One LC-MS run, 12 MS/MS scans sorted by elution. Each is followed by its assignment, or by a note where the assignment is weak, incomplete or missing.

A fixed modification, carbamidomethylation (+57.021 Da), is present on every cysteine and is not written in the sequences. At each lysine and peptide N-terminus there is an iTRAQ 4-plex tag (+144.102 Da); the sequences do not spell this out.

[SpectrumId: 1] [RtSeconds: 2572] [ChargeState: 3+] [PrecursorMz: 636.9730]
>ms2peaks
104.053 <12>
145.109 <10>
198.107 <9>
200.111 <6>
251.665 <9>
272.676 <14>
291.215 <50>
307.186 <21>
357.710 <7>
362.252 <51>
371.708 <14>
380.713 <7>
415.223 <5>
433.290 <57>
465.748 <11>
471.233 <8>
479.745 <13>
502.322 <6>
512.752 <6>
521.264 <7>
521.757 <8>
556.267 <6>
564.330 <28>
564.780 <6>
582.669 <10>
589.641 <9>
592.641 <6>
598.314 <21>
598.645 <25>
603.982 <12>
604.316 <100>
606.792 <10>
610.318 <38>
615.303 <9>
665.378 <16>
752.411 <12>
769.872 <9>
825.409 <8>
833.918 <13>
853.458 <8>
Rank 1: RSRS(ph)ESETSTMAAK (confidence 90%)
PTMs: phosphorylation on S4
Explained intensity: 61%
Backbone bonds with an ion: 8 of 13
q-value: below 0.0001
Peak annotations: precursor-H3PO4+++ = 604.32; y3+ = 433.29; y2+ = 362.25; y1+ = 291.22; y4+ = 564.33; b4-H3PO4++ = 307.19; y5+ = 665.38; b3++ = 272.68; b5-H3PO4++ = 371.71; b7-H3PO4++ = 479.75; y6+ = 752.41; imm. M = 104.05; intact tag = 145.11; y7+ = 853.46; b6-H3PO4++ = 415.22

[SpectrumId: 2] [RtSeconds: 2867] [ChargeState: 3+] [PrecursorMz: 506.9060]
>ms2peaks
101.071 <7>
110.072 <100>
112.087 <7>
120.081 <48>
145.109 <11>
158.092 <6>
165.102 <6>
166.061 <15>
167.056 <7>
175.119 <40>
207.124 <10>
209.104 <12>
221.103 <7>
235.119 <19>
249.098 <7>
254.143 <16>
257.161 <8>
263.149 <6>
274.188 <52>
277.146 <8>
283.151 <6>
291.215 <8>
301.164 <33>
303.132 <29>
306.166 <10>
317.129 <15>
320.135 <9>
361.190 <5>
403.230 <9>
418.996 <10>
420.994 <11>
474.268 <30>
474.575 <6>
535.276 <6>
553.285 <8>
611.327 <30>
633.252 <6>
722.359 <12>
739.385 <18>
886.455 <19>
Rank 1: SS(ph)PHFQHAEVR (confidence 70%); S(ph)SPHFQHAEVR (confidence 25%)
The doubt is over which residue is modified.
Peak annotations (first sequence): imm. H = 110.07; y2+ = 274.19; imm. F = 120.08; y1+ = 175.12; b2-H3PO4+ = 301.16; y4+ = 474.27; y5+ = 611.33; y7+ = 886.46; PH internal = 235.12; y6+ = 739.39; b4++ = 317.13; y6-NH3+ = 722.36; HA internal = 209.10; intact tag = 145.11; PH-CO internal = 207.12; y5++ = 306.17; y3+ = 403.23; y2-NH3+ = 257.16; imm. R-NH3 = 112.09; imm. Q = 101.07; y1-NH3+ = 158.09; b4-H3PO4+ = 535.28; b4+ = 633.25; y6-H2O++ = 361.19

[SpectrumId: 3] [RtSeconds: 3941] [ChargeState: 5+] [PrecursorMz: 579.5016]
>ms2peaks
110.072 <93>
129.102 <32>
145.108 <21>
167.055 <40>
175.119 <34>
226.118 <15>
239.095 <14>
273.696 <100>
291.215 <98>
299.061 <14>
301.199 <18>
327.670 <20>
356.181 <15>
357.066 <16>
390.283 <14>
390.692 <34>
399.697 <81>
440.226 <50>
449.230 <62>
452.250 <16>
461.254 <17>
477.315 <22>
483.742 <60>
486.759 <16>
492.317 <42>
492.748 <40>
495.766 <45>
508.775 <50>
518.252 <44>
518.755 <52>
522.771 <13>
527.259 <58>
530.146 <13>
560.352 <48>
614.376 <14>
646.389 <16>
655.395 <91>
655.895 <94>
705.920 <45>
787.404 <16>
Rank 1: STPSHGSVSSLNSTGSLS(ph)PKHSVK (confidence 55%); STPSHGSVSSLNSTGS(ph)LSPKHSVK (confidence 15%); STPSHGS(ph)VSSLNSTGSLSPKHSVK (confidence 10%); STPSHGSVS(ph)SLNSTGSLSPKHSVK (confidence 5%); none of these (confidence 15%)
The doubt is over which residue is modified.
Peak annotations (first sequence): y1+ = 291.22; y10-H3PO4++ isotope = 655.90; imm. H = 110.07; y10-H3PO4++ = 655.40; b7++ = 399.70; b8++ = 449.23; b9-H2O++ = 483.74; b10-H2O++ = 527.26; b8-H2O++ = 440.23; y11-H3PO4++ = 705.92; y6++ = 492.32; b9++ = 492.75; b7-H2O++ = 390.69; y3+ = 477.32; intact tag = 145.11; b5++ = 327.67; b6++ = 356.18; y4+ = 614.38; y2+ = 390.28

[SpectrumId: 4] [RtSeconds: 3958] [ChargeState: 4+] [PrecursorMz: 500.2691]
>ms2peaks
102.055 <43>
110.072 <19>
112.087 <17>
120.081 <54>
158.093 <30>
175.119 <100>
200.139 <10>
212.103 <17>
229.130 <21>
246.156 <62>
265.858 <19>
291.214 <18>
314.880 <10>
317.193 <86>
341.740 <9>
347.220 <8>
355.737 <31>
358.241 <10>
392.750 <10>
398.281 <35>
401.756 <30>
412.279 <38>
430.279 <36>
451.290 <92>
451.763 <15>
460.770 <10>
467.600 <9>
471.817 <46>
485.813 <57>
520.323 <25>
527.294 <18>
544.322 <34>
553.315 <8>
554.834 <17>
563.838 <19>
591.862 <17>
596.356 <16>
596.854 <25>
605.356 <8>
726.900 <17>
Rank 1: RKHLFS(ph)STENLAAR (confidence 75%); RKHLFSS(ph)TENLAAR (confidence 20%)
The doubt is over which residue is modified.
Peak annotations (first sequence): y1+ = 175.12; y3+ = 317.19; y2+ = 246.16; b5++ = 485.81; imm. F = 120.08; imm. E = 102.06; b4++ = 412.28; y4+ = 430.28; y5+ = 544.32; b3++ = 355.74; y1-NH3+ = 158.09; b6-H3PO4++ = 520.32; y2-NH3+ = 229.13; b7-H3PO4++ = 563.84; imm. H = 110.07; y5-NH3+ = 527.29; imm. R-NH3 = 112.09; b3-NH3++ = 347.22

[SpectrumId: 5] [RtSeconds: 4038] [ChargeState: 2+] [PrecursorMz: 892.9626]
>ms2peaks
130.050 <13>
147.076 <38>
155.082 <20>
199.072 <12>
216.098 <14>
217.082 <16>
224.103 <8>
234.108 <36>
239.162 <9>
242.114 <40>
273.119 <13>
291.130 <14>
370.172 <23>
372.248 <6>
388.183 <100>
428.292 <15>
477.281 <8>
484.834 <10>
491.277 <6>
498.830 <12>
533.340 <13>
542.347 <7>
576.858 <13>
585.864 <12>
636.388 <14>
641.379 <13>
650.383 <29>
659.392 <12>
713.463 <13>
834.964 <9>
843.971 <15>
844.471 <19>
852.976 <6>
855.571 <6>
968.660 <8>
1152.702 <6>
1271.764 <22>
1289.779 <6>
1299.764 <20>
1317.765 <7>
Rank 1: ARKS(ph)GILSSEPGSQ (confidence 98%)
PTMs: phosphorylation on S4
Explained intensity: 70%
Backbone bonds with an ion: 5 of 13
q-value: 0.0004
Peak annotations: y4+ = 388.18; PGS internal = 242.11; y1+ = 147.08; y2+ = 234.11; b10-H3PO4++ = 650.38; y4-H2O+ = 370.17; PG internal = 155.08; b10-H3PO4+ = 1299.76; precursor-H3PO4++ isotope = 844.47; y2-NH3+ = 217.08; precursor-H3PO4++ = 843.97; y3+ = 291.13; y2-H2O+ = 216.10; y3-H2O+ = 273.12; b4-H3PO4+ = 713.46; y1-NH3+ = 130.05; b7-H3PO4++ = 498.83; b9-H3PO4++ = 585.86; PGS-H2O internal = 224.10; b8-H3PO4++ = 542.35; b2+ = 372.25

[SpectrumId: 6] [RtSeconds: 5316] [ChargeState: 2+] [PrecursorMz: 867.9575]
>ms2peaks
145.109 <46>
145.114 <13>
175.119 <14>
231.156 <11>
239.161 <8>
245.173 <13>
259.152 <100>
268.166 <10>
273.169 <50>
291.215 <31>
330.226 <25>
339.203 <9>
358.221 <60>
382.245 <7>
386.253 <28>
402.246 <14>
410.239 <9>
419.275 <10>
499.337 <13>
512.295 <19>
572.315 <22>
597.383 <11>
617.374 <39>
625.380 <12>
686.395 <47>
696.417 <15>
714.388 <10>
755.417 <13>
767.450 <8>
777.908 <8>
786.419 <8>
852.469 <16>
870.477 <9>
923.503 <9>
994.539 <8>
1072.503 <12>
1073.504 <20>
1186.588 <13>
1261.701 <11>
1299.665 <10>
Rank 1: NVPGLAAPSS(ph)PTQK (confidence 90%); NVPGLAAPS(ph)SPTQK (confidence 10%)
The doubt is over which residue is modified.
PTMs: phosphorylation on S10
Explained intensity: 61%
Backbone bonds with an ion: 9 of 13
Peak annotations (first sequence): b1+ = 259.15; b2+ = 358.22; y5-H3PO4+ = 686.40; intact tag = 145.11; y4+ = 617.37; y1+ = 291.22; a2+ = 330.23; b4+ = 512.30; b6+ = 696.42; y2-NH3+ = 402.25; b5+ = 625.38; a5+ = 597.38; a1+ = 231.16; PGL internal = 268.17; y2+ = 419.28; y7-H3PO4+ = 870.48; PGLA internal = 339.20; PGLAA internal = 410.24; b7+ = 767.45

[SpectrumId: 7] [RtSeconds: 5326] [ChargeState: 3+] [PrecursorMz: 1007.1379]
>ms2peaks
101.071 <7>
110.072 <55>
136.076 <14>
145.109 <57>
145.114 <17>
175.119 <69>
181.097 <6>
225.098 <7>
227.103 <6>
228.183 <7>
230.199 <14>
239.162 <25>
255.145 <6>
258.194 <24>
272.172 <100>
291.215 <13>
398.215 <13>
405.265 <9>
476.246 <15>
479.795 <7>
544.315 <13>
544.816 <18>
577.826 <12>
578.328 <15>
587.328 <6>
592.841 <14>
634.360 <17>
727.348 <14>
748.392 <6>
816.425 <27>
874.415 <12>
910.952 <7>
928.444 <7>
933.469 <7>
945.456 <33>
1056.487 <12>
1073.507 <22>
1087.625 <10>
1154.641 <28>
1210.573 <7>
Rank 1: IFYGEKQPEDESHQAFSQNGS(ph)PR (confidence 98%)
PTMs: phosphorylation on S21
Explained intensity: 71%
Backbone bonds with an ion: 6 of 22
Peak annotations: y2+ = 272.17; y1+ = 175.12; intact tag = 145.11; imm. H = 110.07; y9-H3PO4+ = 945.46; b7+ = 1154.64; b1+ = 258.19; y10-H3PO4+ = 1073.51; b7++ isotope = 578.33; imm. Y = 136.08; a1+ = 230.20; y7-H3PO4+ = 727.35; y4-H3PO4+ = 398.22; y8-H3PO4+ = 874.42; b7++ = 577.83; b2+ = 405.27; SH internal = 225.10; imm. Q = 101.07; y11-H3PO4+ = 1210.57; b10++ = 748.39; PE internal = 227.10; y2-NH3+ = 255.15; GEKQ internal = 587.33

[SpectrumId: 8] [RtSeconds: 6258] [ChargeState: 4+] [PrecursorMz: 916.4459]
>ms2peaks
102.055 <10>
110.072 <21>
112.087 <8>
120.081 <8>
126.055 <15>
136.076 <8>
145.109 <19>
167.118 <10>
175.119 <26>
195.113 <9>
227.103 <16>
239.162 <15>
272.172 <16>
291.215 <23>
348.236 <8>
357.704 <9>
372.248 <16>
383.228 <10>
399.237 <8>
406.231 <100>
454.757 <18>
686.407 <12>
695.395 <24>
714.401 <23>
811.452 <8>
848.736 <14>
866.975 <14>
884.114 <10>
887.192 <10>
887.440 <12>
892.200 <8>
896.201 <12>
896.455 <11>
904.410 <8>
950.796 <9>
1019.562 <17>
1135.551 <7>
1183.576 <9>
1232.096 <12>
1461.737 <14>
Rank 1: ARPPEPRPPSTPAPPVRDS(ph)CSS(ph)PPSLNYGK (confidence 20%); ARPPEPRPPSTPAPPVRDSCS(ph)S(ph)PPSLNYGK (confidence 15%); ARPPEPRPPST(ph)PAPPVRDSCSS(ph)PPSLNYGK (confidence 10%); none of these (confidence 55%)
The doubt is over which residue is modified.
Peak annotations (first sequence): b5+ = 695.40; y1+ = 291.22; b12++ = 714.40; intact tag = 145.11; y8+ = 1019.56; b2+ = 372.25; imm. E = 102.06; imm. R-NH3 = 112.09; y2+ = 348.24; imm. Y = 136.08

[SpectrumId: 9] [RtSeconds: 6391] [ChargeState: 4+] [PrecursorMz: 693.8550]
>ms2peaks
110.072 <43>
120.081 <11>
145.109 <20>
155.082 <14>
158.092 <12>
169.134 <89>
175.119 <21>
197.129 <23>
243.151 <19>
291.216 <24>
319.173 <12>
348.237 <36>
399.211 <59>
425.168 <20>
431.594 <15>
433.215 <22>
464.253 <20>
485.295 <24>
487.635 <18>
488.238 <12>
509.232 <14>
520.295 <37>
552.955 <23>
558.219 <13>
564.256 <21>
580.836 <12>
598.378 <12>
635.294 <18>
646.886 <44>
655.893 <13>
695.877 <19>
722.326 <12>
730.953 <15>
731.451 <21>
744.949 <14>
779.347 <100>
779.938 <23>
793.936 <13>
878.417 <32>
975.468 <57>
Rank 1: GQS(ph)PVKIRSS(ph)PVLPVGSAMNGSR (confidence 80%); GQS(ph)PVKIRS(ph)SPVLPVGSAMNGSR (confidence 20%)
The doubt is over which residue is modified.
Peak annotations (first sequence): y8+ = 779.35; b3-H3PO4+ = 399.21; y10+ = 975.47; y9+ = 878.42; y4+ = 433.22; y1+ = 175.12; y5+ = 564.26; intact tag = 145.11; b10-H3PO4++ = 695.88; y6+ = 635.29; b12-H3PO4++ = 793.94; y3+ = 319.17; y7+ = 722.33; y10++ = 488.24; y1-NH3+ = 158.09

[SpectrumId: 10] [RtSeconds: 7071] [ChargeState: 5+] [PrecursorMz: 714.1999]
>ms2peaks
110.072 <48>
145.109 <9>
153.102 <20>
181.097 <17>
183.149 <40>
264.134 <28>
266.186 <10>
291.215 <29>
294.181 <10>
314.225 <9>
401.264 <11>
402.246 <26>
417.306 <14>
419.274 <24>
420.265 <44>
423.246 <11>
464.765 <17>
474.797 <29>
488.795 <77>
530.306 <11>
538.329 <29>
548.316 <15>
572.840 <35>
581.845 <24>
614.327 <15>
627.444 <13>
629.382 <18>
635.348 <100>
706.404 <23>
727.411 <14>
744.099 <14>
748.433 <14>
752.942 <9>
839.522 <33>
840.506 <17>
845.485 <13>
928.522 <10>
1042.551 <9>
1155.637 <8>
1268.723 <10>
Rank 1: KPLPDHVSIVEPKDEILPTT(ph)PISEQK (confidence 70%); KPLPDHVS(ph)IVEPKDEILPTTPISEQK (confidence 25%)
The doubt is over which residue is modified.
Peak annotations (first sequence): y4+ = 635.35; b6++ = 488.80; imm. H = 110.07; b5++ = 420.27; b8-H2O++ = 572.84; b5+ = 839.52; y1+ = 291.22; b7++ = 538.33; y2-NH3+ = 402.25; b8++ = 581.85; y2+ = 419.27; b15+++ = 706.40; b9-H2O++ = 629.38; y7-H3PO4++ = 464.77; EPKD internal = 614.33; y3+ = 548.32; PKDEI internal = 727.41; b1+ = 417.31; y5+ = 748.43; b16+++ = 744.10; b3+ = 627.44; y6+ = 845.49; y2-H2O+ = 401.26; y3-H2O+ = 530.31; y6++ = 423.25; y7-H3PO4+ = 928.52; intact tag = 145.11; b3++ = 314.23

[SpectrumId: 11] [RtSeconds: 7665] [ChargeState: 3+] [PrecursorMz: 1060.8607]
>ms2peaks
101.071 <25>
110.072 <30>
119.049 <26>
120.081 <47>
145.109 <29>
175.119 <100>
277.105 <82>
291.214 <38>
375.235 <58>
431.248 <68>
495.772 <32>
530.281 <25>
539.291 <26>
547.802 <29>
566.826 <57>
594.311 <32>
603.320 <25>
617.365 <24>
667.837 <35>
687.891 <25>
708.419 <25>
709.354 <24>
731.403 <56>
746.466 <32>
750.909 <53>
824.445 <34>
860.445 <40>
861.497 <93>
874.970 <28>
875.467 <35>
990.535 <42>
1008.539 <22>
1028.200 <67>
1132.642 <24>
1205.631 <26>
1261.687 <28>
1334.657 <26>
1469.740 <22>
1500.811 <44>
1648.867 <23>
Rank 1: KSLEDESQETFGS(ph)LEKENLESLR (confidence 85%); KSLEDESQET(ph)FGSLEKENLESLR (confidence 15%)
The doubt is over which residue is modified.
PTMs: phosphorylation on S13
Explained intensity: 81%
Backbone bonds with an ion: 14 of 22
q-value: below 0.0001
Peak annotations (first sequence): y1+ = 175.12; b5+ = 861.50; b5++ = 431.25; precursor-H3PO4+++ = 1028.20; y3+ = 375.24; y8++ = 566.83; y6+ = 731.40; y12-H3PO4++ = 750.91; imm. F = 120.08; y12-H3PO4+ = 1500.81; b6+ = 990.54; y7+ = 860.45; b9++ = 667.84; y14-H3PO4++ isotope = 875.47; y13-H3PO4++ = 824.45; b6++ = 495.77; b8-H2O++ = 594.31; b4+ = 746.47; intact tag = 145.11; y14-H3PO4++ = 874.97; y9+ = 1261.69; b8+ = 1205.63; b9+ = 1334.66; b7++ = 539.29; y10++ = 687.89; b7-H2O++ = 530.28; imm. Q = 101.07; b8++ = 603.32; b10-H2O++ = 709.35; y5+ = 617.37; y8+ = 1132.64

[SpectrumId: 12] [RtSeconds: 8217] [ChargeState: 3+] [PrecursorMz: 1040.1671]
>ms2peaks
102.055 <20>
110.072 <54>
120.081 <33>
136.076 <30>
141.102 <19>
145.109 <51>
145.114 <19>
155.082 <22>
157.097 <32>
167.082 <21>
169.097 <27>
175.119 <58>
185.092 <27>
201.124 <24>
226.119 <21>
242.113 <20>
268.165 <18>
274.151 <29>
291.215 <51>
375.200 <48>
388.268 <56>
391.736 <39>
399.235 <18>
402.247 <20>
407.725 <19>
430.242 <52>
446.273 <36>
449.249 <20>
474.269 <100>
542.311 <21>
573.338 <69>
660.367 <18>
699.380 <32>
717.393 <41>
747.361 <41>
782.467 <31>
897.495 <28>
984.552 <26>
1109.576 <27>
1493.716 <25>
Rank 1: ETVVSGPLGVEDISPSMS(ph)PDDKSFTR (confidence 65%); ETVVSGPLGVEDISPS(ph)MSPDDKSFTR (confidence 20%)
The doubt is over which residue is modified.
Peak annotations (first sequence): b3+ = 474.27; b4+ = 573.34; y1+ = 175.12; intact tag = 145.11; b2+ = 375.20; b6+ = 717.39; y12-H3PO4++ = 747.36; y5++ = 391.74; a3+ = 446.27; imm. F = 120.08; GV internal = 157.10; b6-H2O+ = 699.38; y5+ = 782.47; b1+ = 274.15; y6+ = 897.50; SP internal = 185.09; y8+ = 1109.58; b9+ = 984.55; y12-H3PO4+ = 1493.72; TV internal = 201.12; GP internal = 155.08; SP-H2O internal = 167.08; imm. E = 102.06; y6++ = 449.25; SGP internal = 242.11; GPL internal = 268.17; b5+ = 660.37

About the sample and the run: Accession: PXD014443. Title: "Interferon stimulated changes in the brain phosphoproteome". The biological source of the sample is Mus musculus. Recorded for this sample: material: primary astrocytes; extract: singly phosphorylated peptides; fraction: 2. enzyme=trypsin. Measured on Q Exactive.